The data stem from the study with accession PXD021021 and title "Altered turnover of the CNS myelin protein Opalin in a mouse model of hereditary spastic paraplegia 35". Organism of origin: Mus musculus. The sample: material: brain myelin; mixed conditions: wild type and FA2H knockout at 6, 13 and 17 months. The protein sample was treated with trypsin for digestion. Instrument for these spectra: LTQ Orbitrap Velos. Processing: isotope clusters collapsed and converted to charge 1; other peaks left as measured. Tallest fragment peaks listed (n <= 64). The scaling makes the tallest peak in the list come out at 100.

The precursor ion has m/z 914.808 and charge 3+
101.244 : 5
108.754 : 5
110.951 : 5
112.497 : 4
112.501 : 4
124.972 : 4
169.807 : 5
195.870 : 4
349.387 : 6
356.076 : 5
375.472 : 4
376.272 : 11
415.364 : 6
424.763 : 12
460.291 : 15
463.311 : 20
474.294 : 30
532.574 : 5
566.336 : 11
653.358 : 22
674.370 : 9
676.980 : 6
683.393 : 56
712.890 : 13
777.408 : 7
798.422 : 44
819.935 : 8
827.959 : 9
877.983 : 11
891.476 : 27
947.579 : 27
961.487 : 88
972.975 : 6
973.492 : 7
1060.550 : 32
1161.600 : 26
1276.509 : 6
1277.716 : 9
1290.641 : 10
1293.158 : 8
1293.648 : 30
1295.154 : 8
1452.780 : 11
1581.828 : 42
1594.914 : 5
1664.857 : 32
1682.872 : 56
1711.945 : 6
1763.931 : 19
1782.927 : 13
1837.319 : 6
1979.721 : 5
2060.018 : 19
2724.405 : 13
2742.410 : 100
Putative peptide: [+229.1629]-K[+229.1629]SC[+71.0371]VPSC[+71.0371]FETVYDGYSK[+229.1629] [99%]
Calculated mass: 2741.4013 Da | Explained intensity: 73% | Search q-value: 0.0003 | Protein: Ly-6/neurotoxin-like protein 1 (Lynx1, P0DP60) | Location: 62-78 | Order not shown by the fragments: K1-C3, P5-S6, G14-Y15
Explained peaks: 376.272 y1 | 424.763 b3^2 | 463.311 y2 | 474.294 b4^2 | 566.336 b6^2 | 653.358 b7^2 | 683.393 y4 | 798.422 y5 | 891.476 b11^2 | 947.579 b4 | 961.487 y6 | 1060.550 y7 | 1161.600 y8 | 1290.641 y9 | 1452.780 b8 | 1581.828 b9 | 1664.857 b10-H2O | 1682.872 b10 | 1763.931 b11-H2O | 2060.018 b13 | 2742.410 p